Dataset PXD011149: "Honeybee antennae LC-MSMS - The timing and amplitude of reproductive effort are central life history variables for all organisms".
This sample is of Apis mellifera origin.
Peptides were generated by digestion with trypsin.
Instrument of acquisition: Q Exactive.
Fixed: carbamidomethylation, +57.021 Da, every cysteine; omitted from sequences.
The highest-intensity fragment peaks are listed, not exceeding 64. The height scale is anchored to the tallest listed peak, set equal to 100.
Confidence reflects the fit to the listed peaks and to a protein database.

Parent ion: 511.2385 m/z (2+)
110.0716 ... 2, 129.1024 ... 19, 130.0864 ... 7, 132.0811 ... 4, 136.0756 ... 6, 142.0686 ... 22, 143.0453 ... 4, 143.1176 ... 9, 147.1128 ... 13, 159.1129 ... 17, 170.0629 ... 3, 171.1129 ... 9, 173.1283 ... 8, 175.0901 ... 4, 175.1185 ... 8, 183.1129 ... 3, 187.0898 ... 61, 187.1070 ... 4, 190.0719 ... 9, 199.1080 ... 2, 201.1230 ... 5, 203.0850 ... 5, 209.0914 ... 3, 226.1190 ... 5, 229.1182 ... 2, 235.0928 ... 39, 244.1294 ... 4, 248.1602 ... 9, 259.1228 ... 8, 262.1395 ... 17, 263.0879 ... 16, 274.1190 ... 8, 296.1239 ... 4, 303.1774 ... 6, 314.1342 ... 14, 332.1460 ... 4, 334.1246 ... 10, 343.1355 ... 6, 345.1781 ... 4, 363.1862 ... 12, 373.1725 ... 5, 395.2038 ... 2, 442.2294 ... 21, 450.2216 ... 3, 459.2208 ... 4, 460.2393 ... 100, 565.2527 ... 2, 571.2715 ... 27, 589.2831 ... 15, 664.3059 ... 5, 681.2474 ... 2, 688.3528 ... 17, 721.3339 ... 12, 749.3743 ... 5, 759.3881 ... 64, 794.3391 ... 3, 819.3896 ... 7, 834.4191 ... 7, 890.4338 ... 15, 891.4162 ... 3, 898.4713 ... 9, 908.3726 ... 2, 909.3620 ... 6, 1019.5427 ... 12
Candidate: MMAVEPTDK (confident)
Calculated mass: 1020.4620 Da
Precursor mass error: +0.4 ppm
Intensity explained: 61%
Bonds covered: 8 of 8
Taxon: Apis mellifera
Precursor neutral mass: 1020.462 Da
Ion assignments: y4 = 460.2393 | y7 = 759.3881 | a2 = 235.0928 | y5-H2O = 571.2715 | y4-H2O = 442.2294 | y1-H2O = 129.1024 | y2 = 262.1395 | y6 = 688.3528 | b2 = 263.0879 | y8 = 890.4338 | y5 = 589.2831 | int. PTD = 314.1342 | y1 = 147.1128 | y3 = 363.1862 | b3 = 334.1246 | int. AV-CO = 143.1176 | int. AV = 171.1129 | y1-NH3 = 130.0864 | int. MA = 203.0850 | int. VE-CO = 201.1230 | y2-H2O = 244.1294 | y3-H2O = 345.1781 | int. PTD-H2O = 296.1239 | int. MA-CO = 175.0901 | int. VE = 229.1182 | int. PT = 199.1080